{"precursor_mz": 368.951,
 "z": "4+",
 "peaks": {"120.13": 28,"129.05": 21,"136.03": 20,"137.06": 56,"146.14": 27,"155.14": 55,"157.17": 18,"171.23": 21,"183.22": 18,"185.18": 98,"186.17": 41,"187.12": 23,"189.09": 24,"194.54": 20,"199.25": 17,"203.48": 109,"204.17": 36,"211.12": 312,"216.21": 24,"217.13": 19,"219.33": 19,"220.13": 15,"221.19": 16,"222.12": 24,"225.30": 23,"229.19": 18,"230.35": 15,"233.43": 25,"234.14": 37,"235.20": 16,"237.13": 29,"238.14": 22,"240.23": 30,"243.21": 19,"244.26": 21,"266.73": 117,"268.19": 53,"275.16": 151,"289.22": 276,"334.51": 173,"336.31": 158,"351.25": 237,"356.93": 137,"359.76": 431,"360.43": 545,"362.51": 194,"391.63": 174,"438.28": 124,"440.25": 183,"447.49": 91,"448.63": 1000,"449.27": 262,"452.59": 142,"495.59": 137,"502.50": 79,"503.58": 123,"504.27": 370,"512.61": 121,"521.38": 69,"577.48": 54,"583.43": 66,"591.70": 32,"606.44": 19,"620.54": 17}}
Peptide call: VHVLQNNFDDK(+8)K(+8) [99%]
Mods: a heavy SILAC label on K11 and a heavy SILAC label on K12
Elemental formula: C52[13C]12H101N15[15N]4O20
Calculated monoisotopic mass: 1471.7754 Da
Bond coverage: 7 of 11
From protein: Uncharacterized protein (NWMN_1497, A0A0H3K8F9)
Protein positions: 48-59
Observed mass: 1471.775 Da
Stretches of unproven order: V1-H2, N7-F8, D9-K11
Peak assignments: 155.14 is y1, 521.38 is y4, 391.63 is y6++, 448.63 is y7++, 512.61 is y8++, 237.13 is b2, 336.31 is b3, 449.27 is b4, 577.48 is b5, 289.22 is b5++, 120.13 is immonium F

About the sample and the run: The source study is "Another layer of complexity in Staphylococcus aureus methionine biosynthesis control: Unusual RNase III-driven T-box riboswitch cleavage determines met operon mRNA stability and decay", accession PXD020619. Species sampled: Staphylococcus aureus subsp. aureus str. Newman. Recorded for this sample: strain: Newman; material: cells; medium: chemically defined medium without methionine; treatment: methionine addition after methionine deprivation; dose: 10 mM methionine. Proteolytic enzyme: trypsin. Fragment masses are of low resolution, good to about 0.5 m/z.